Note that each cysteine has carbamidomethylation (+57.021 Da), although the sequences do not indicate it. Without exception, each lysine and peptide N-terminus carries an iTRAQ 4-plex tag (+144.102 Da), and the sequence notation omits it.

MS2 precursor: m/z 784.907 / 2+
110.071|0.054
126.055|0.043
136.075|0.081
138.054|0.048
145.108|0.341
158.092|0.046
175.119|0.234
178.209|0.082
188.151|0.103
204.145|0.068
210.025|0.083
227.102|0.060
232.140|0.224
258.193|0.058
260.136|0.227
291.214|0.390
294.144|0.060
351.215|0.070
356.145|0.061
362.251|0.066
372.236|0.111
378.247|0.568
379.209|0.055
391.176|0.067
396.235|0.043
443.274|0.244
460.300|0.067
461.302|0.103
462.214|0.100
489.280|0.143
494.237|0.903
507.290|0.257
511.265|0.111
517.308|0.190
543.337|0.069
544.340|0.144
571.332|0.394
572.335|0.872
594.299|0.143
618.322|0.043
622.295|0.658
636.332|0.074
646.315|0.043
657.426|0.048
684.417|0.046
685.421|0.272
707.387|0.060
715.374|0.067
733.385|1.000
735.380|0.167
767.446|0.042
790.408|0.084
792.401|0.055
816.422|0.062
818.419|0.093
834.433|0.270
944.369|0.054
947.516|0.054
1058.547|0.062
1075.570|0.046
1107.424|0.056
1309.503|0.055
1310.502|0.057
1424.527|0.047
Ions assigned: [(733.385, "y5"), (494.237, "b3"), (622.295, "b4"), (378.247, "y2"), (291.214, "y1"), (145.108, "whole tag"), (834.433, "y6"), (507.290, "y3"), (232.140, "b1"), (735.380, "b5"), (594.299, "a4"), (489.280, "y3-H2O"), (818.419, "b6-H2O"), (636.332, "y4"), (351.215, "a2"), (204.145, "a1"), (715.374, "y5-H2O"), (816.422, "y6-H2O"), (1058.547, "y8-NH3"), (356.145, "PEE internal"), (707.387, "a5"), (227.102, "PE internal"), (379.209, "b2"), (947.516, "y7"), (1075.570, "y8"), (618.322, "y4-H2O")]
Sequences that fit:
1) SFDQLTPEESK	firm
Mods: only the fixed ones | Calculated monoisotopic mass: 1567.7973 Da | Protein match: Calumenin (Calu, O35887) | Location: 60-70 | Observed mass: 1567.799 Da | Stretches of unproven order: none

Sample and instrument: The sample was obtained from Mus musculus. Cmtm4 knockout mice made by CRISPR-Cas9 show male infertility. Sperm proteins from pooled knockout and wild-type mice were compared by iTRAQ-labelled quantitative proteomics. Conditions of this sample: material: sperm; itraq mix: Cmtm4 knockout and wild type. The protein sample was treated with trypsin for digestion. Source instrument: Q Exactive.